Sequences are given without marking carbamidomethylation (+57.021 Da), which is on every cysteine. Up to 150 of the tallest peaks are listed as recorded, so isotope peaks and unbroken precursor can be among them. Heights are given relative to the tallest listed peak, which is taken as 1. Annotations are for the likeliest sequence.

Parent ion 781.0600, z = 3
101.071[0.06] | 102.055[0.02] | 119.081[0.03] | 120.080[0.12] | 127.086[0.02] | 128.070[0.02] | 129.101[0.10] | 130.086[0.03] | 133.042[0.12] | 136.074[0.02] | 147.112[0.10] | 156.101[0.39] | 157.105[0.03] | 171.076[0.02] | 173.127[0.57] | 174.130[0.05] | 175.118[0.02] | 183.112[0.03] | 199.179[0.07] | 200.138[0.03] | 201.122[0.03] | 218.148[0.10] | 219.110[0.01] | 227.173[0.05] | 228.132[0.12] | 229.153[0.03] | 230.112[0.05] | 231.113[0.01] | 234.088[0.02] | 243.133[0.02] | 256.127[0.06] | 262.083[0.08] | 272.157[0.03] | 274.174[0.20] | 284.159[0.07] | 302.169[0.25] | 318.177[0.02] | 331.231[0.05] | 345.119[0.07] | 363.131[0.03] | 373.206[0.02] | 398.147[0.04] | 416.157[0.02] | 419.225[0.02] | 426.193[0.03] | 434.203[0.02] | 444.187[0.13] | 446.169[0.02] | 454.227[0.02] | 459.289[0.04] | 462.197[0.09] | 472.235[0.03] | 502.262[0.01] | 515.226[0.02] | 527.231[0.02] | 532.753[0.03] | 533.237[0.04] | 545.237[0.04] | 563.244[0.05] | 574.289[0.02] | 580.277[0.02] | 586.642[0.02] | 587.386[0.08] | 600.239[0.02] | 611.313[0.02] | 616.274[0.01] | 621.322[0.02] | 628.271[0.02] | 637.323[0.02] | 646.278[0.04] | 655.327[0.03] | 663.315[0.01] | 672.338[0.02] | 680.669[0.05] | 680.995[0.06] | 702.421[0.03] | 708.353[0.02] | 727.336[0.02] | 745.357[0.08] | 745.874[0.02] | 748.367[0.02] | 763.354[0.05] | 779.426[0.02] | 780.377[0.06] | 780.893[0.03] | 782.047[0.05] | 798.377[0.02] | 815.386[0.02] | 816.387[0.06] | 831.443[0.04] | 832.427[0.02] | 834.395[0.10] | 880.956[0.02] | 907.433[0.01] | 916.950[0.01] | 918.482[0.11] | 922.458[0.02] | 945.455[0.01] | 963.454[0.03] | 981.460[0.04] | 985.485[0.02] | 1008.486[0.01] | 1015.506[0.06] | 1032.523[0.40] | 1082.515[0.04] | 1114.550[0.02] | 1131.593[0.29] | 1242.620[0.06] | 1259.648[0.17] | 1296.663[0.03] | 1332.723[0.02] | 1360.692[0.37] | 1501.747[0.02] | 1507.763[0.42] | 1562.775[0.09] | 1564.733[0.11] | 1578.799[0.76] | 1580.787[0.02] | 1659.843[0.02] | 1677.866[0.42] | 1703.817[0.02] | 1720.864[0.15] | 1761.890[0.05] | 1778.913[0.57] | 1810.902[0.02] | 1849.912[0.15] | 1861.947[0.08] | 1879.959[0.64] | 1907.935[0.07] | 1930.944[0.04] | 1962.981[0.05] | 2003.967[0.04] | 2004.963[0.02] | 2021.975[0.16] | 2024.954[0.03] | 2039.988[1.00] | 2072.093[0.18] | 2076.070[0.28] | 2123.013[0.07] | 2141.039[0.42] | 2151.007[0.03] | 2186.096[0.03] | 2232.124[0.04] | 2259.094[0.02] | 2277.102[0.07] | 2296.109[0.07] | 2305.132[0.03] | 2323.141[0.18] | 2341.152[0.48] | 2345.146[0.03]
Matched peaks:
mz,ion
2039.988,y19
1578.799,y15
1879.959,y18
173.127,a1
1778.913,y17
2341.152,parent
1507.763,y14
1677.866,y16
2141.039,y20
1032.523,y10
1360.692,y13
1131.593,y11
302.169,b2
274.174,a2
1259.648,y12
2021.975,y19-H2O
444.187,b3-H2O
228.132,int. QV
133.042,imm(C(cam))
120.080,imm(F)
918.482,y9
129.101,y1-H2O
218.148,y2
147.112,y1
834.395,b7
462.197,b3
262.083,int. TC
1861.947,y18-H2O
587.386,y6
2123.013,y20-H2O
345.119,int. TCT-H2O
284.159,b2-H2O
1015.506,y10-NH3
101.071,imm(Q)
1242.620,y12-NH3
816.387,b7-H2O
680.669,y19 3+
230.112,int. TQ
563.244,b4
331.231,y3
763.354,b6
174.130,a1 iso1
1761.890,y17-NH3
646.278,b5-H2O
459.289,y5
1082.515,b9
831.443,y8
981.460,b8
545.237,b4-H2O
363.131,int. TCT
201.122,y2-NH3
532.753,b9-H2O 2+
963.454,b8-H2O
130.086,y1-NH3
655.327,b11 2+
200.138,y2-H2O
272.157,int. TVA
234.088,int. TC-CO
745.874,y14-NH3 2+
1659.843,y16-H2O
672.338,y13-NH3 2+
434.203,a3
621.322,y12-H2O 2+
373.206,int. TTVA
318.177,int. VAF
880.956,y17-H2O 2+
419.225,int. TVAF
102.055,imm(E)
231.113,int. TQ iso1
219.110,int. AF
Proposed peptides:
1. K(lac)TCTTVAFTQVNSEDKGALAK	moderate
Precursor neutral mass: 2340.158 Da

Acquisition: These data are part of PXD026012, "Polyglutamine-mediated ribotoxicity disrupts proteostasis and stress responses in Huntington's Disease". Species listed for the study: Homo sapiens and Mus musculus. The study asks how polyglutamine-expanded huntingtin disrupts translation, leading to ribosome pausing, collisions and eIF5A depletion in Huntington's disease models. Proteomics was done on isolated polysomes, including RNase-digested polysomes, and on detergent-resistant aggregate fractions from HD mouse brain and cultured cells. Recorded for this sample: method: HCD, Orbitrap MS/MS peak list (MaxQuant). Digestion was done with trypsin. Note that fragments of known charge are reported as if singly charged.